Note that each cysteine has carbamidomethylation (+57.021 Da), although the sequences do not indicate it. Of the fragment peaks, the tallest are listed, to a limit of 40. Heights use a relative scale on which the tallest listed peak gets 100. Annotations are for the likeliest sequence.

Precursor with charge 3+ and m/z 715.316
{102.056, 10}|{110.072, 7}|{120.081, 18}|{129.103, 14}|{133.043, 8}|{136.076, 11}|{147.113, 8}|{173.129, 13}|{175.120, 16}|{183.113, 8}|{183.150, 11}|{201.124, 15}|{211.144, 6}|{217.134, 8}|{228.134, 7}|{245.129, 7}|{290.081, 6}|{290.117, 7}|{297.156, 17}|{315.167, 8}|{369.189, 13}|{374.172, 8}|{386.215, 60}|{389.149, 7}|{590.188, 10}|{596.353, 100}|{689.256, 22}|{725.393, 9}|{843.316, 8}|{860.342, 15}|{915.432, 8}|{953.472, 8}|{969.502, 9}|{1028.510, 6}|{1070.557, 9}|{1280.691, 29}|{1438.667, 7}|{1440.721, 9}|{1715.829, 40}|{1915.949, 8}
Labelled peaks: imm E at 102.056 | imm F at 120.081 | imm C(cam) at 133.043 | y1 at 175.120 | internal PI-CO at 183.150 | internal PI at 211.144 | internal PF-CO at 217.134 | internal PF at 245.129 | internal CE at 290.081 | y3-NH3 at 369.189 | internal PFE at 374.172 | y3 at 386.215 | internal CEV at 389.149 | b6 at 590.188 | y5 at 596.353 | b7 at 689.256 | y6 at 725.393 | y8 at 953.472 | y12-NH3 at 1438.667
Candidates: {"N[Deamidated]GGACEVPFEENNEPIPNR": "85%"}
Modifications: deamidation on N1
Elemental formula: C89H134N26O34S
Calculated mass: 2142.9276 Da
Cleavages seen: 7 of 18
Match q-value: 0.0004
From protein: Aquaglyceroporin-1 (AQP1, Q6ZXT4)
Residues: 24-42
Taxon: Trypanosoma brucei
Neutral mass: 2142.926 Da
Stretches of unproven order: N1-E6, P8-E11, P15-I16, P17-N18

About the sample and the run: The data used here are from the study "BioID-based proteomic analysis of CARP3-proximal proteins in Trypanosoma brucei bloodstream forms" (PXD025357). Source species: Trypanosoma brucei. Experimental condition: material: cells; time: bloodstream form. Digested with trypsin. Recorded on Q Exactive. Where isotope peaks gave a fragment's charge, it was converted to its singly charged m/z.